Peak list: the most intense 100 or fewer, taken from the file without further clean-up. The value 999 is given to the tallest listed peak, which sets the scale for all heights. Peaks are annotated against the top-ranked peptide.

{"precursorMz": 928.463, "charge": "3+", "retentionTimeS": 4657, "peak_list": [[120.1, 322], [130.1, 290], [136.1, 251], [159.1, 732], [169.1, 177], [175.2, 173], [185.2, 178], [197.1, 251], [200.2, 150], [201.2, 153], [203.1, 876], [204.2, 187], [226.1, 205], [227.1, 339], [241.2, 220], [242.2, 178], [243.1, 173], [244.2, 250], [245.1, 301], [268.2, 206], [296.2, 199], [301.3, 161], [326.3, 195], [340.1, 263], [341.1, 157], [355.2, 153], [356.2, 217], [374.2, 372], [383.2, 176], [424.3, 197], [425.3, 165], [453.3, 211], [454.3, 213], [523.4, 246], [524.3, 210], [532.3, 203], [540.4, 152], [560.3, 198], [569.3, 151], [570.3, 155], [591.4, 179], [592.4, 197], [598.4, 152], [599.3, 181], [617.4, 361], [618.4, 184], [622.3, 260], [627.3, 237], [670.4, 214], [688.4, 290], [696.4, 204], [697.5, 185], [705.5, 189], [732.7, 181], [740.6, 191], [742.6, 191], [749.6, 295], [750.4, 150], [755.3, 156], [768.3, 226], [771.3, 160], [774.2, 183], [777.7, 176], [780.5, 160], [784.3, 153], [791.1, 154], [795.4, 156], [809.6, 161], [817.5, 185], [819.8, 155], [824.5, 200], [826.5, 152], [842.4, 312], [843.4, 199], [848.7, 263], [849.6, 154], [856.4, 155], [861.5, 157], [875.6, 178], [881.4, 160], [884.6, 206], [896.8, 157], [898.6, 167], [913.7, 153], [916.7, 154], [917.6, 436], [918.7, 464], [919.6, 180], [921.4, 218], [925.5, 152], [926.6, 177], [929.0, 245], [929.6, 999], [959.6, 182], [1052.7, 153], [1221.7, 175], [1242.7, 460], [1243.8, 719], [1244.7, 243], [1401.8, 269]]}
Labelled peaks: 120.1 (imm(F)), 130.1 (b1+), 159.1 (imm(W)), 204.2 (y2+), 241.2 (b2-H2O+), 356.2 (b3-H2O+), 374.2 (b3+), 532.3 (a4+), 560.3 (b4+), 592.4 (y5+), 599.3 (b5-H2O+), 617.4 (b5+), 618.4 (b5+ iso1), 688.4 (b6+), 705.5 (y6+), 848.7 (y16++), 917.6 (y8+), 1242.7 (y11+)
Match: [+42.0106]-SEDWGAVDDAPVVSAPEVPDIKLFGK [90%]
PTMs: acetylation on the N-terminus; Calculated mass: 2782.3701 Da; Share of listed intensity explained: 23%; Bond coverage: 11 of 25; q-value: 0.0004; Protein: Small ribosomal subunit protein uS7 domain-containing protein (A0A913XML9); Protein positions: 2-27

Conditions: The sample is from Exaiptasia diaphana. Sample conditions: material: host tissue fraction (symbionts removed). Digested with trypsin. Instrument used: Orbitrap Fusion Lumos. Fragmentation used: HCD. MS2 resolution: low (0.5 m/z tolerance).